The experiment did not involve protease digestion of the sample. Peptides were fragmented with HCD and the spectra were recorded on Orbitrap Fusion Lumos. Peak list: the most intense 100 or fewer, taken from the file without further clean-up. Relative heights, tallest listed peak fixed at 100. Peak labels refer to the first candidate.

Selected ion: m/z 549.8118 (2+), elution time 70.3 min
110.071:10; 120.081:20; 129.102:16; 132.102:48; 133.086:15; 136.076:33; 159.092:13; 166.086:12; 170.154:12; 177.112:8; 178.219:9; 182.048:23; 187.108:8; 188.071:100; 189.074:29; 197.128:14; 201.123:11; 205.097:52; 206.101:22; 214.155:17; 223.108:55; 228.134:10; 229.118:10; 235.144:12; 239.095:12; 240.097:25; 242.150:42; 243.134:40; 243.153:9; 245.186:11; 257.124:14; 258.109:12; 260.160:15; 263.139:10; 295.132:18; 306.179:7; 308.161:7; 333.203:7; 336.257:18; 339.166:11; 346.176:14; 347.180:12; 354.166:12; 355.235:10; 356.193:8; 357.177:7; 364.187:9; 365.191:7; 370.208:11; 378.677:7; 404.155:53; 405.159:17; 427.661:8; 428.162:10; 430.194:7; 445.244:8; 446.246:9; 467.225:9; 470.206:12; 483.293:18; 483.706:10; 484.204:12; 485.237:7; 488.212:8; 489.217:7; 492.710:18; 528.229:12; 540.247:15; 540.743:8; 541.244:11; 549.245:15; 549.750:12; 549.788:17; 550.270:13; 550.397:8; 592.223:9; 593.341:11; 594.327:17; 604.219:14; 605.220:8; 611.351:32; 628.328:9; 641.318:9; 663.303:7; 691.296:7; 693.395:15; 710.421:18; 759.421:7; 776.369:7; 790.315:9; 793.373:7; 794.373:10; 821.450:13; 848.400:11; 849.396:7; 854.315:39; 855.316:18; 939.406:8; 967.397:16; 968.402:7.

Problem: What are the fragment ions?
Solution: 132.102 y(1); 214.155 a(2); 242.150 b(2); 243.134 y(2)-NH3; 243.153 b(2) isotope; 260.160 y(2); 339.166 int(QVE-H2O); 355.235 b(3); 356.193 int(QQV); 357.177 int(QVE); 370.208 int(IQQ); 483.293 b(4); 485.237 int(QQVE); 593.341 b(5)-H2O; 594.327 b(5)-NH3; 611.351 b(5); 693.395 b(6)-NH3; 710.421 b(6); 821.450 b(7)-H2O

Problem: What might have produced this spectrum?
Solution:
* QLIQQVEQL (secure, 99%)

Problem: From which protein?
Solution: Transcription factor MafB (MAFB, Q9Y5Q3), residues 272 to 280.

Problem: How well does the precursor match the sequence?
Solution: The calculated m/z comes out at 549.8113, for an error of +0.9 ppm.